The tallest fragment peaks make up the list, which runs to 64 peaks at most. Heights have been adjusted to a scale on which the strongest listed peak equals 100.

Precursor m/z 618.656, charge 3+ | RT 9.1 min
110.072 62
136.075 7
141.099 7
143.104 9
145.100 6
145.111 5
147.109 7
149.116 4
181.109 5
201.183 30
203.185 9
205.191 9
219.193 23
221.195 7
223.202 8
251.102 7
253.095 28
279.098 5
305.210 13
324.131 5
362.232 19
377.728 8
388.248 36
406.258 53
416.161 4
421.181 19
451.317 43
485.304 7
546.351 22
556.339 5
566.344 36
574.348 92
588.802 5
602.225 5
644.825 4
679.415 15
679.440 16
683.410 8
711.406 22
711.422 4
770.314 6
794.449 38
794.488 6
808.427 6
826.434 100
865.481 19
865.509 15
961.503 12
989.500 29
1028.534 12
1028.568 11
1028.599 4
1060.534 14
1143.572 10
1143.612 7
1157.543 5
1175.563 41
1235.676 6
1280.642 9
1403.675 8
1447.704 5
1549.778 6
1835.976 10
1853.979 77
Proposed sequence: (+304.21)-TPAHDYADLDK(+304.21)
P(correct): 0.99
Alternatives: none found
Modifications: an iTRAQ 8-plex tag on the N-terminus and an iTRAQ 8-plex tag on K11 | Explained intensity: 72% | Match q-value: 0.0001 | Order not shown by the fragments: P2-A3
Annotated peaks: 451.317 -> y1, 566.344 -> y2, 794.449 -> y4, 865.481 -> y5, 1028.568 -> y6, 1143.572 -> y7, 1280.642 -> y8, 406.258 -> b1, 574.348 -> b3, 711.406 -> b4, 826.434 -> b5, 989.500 -> b6, 1060.534 -> b7, 1175.563 -> b8, 644.825 -> b9^2, 1403.675 -> b10, 485.304 -> b2-H2O, 556.339 -> b3-H2O, 808.427 -> b5-H2O, 1157.543 -> b8-H2O, 546.351 -> a3, 683.410 -> a4, 961.503 -> a6, 1853.979 -> precursor, 251.102 -> internal DY-CO, 253.095 -> internal HD, 279.098 -> internal DY, 324.131 -> internal AHD, 421.181 -> internal PAHD, 110.072 -> H immonium, 136.075 -> Y immonium, 305.210 -> whole tag

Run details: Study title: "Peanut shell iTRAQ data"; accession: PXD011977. Sample organism: Arachis hypogaea. Experimental condition: run type: fraction series; material: shell; extract: high-pH reversed-phase peptide fraction; itraq channels: mixed treatment conditions. Protein digestion was performed with trypsin. Instrument of acquisition: TripleTOF 5600.